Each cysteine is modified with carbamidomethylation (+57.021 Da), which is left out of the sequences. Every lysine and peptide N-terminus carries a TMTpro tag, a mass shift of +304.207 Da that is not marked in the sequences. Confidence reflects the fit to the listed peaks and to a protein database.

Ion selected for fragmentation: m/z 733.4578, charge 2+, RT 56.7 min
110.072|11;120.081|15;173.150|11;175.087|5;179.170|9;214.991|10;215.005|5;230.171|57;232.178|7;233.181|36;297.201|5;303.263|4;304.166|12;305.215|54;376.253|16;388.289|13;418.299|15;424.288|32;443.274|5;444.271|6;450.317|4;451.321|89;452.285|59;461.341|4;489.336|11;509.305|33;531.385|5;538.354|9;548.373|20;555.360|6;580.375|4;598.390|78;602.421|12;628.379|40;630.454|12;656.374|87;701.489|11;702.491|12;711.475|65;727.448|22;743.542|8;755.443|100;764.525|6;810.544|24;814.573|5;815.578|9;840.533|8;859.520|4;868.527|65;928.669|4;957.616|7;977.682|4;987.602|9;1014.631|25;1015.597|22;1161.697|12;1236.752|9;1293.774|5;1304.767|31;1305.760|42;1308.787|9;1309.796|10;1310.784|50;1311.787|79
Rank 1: FGFVLFK [very strong]
Precursor mass error: +1.4 ppm | Explained intensity: 58% | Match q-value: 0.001 | Precursor neutral mass: 1464.901 Da | Order not fixed by the main ion series: none
Annotated peaks: 755.443 b4, 451.321 y1, 656.374 b3, 598.390 y2, 868.527 b5, 711.475 y3, 452.285 b1, 305.215 whole tag, 628.379 a3, 509.305 b2, 424.288 a1, 1014.631 y6, 810.544 y4, 727.448 a4, 1015.597 b6, 120.081 immonium F, 304.166 int GFV, 987.602 a6, 840.533 a5, 957.616 y5, 580.375 y2-H2O

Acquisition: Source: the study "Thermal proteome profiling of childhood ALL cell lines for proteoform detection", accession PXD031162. The sample was sourced from Homo sapiens. For digestion, trypsin was used. Fragmentation was carried out by HCD, with Q Exactive HF as the instrument.